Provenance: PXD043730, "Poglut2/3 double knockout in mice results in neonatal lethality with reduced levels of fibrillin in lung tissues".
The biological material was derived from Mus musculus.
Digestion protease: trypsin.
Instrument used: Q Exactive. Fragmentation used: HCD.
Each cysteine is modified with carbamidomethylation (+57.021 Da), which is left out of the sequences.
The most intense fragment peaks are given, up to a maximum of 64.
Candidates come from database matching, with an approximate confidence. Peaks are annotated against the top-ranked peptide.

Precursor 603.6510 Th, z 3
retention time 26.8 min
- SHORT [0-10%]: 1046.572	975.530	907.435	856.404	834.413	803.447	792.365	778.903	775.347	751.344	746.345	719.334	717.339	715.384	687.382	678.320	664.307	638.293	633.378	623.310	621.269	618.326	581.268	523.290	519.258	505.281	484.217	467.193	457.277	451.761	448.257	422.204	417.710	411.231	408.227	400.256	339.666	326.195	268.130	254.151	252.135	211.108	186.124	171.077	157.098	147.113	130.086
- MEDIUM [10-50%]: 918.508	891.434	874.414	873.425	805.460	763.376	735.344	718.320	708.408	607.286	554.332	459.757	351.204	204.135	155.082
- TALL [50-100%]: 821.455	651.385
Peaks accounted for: y(1) +K (147.113), y(2) +G (204.135), y(4) +PV (400.256), y(5) +G (457.277), y(6) +P (554.332), y(7) +P (651.385), y(7)++ (326.195), y(8) +G (708.408), y(9) +P(+15.99) (821.455), y(9)++ (411.231), y(10) +P (918.508), y(10)++ (459.757), y(11) +G (975.530), y(12) +A (1046.572), b(2) +VG (157.098), b(3) +P (254.151), b(4) +P (351.204), b(5) +G (408.227), b(6) +P (505.281), b(9) +SGN (763.376), b(10) +A (834.413), b(11) +G (891.434), y(1)-NH3 (130.086), y(2)-H2O (186.124), b(9)-NH3 (746.345), b(11)-H2O (873.425), b(11)-NH3 (874.414), int(GP) (155.082), int(P(+15.99)G) (171.077), int(PP(+15.99)) (211.108), int(GPP) (252.135), int(GPP(+15.99)) (268.130), int(P(+15.99)GPPG) (422.204), int(PPGPV) (448.257), int(PSGNAG) (484.217), int(PP(+15.99)GPPG) (519.258)
Best match: VGPPGPSGNAGPP(+15.99)GPPGPVGK (fairly high)
Modified residues: oxidation on P13
Calculated monoisotopic mass: 1807.9217 Da
Error: +5.2 ppm
Matched intensity: 76%
Taxon: Mus musculus